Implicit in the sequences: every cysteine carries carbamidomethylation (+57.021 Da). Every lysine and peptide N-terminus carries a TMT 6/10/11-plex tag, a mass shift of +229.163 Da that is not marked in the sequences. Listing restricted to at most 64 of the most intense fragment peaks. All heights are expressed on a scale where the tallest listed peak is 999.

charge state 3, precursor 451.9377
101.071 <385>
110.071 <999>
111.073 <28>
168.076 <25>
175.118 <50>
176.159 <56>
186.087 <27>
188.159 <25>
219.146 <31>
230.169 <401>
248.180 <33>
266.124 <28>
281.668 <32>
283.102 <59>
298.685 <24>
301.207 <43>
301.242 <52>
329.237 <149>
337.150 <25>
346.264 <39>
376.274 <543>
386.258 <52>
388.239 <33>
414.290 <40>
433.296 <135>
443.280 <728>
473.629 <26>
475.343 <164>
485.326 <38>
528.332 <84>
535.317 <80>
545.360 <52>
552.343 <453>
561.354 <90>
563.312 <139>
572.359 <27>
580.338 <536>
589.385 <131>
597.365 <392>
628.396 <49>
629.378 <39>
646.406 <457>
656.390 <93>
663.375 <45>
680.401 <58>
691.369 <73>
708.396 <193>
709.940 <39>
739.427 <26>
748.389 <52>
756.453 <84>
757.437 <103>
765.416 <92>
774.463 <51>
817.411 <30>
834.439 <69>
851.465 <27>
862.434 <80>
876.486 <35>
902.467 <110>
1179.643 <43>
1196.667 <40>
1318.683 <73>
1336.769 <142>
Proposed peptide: VNHQGNVK (0.99)
Mods: only the fixed ones | Monoisotopic mass: 1352.7930 Da | Matched intensity: 73% | Cleavages seen: 7 of 7 | From protein: Uncharacterized protein (NEMVEDRAFT_v1g248870, A7TAU9) | Location: 48-55 | Protein's organism: Nematostella vectensis
Peak identities:
101.071	Imm-Q
110.071	Imm-H
111.073	Imm-H isotope
186.087	int(QG)
230.169	whole tag
266.124	int(HQ)
281.668	b3-H2O++
301.242	a1
329.237	b1
376.274	y1
443.280	b2
475.343	y2
552.343	a3
563.312	b3-NH3
572.359	y3-NH3
580.338	b3
589.385	y3
628.396	y4-H2O
629.378	y4-NH3
646.406	y4
680.401	a4
691.369	b4-NH3
708.396	b4
748.389	b5-NH3
757.437	y5-NH3
765.416	b5
774.463	y5
862.434	b6-NH3

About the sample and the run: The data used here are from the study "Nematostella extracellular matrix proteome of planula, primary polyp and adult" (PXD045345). The sample was sourced from Nematostella vectensis. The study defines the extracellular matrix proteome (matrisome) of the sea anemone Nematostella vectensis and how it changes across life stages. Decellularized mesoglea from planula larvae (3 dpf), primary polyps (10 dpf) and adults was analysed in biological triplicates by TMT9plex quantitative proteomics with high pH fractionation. The sample: material: decellularized mesoglea (extracellular matrix). The peptides come from proteins digested with trypsin. The instrument in this experiment was Q Exactive.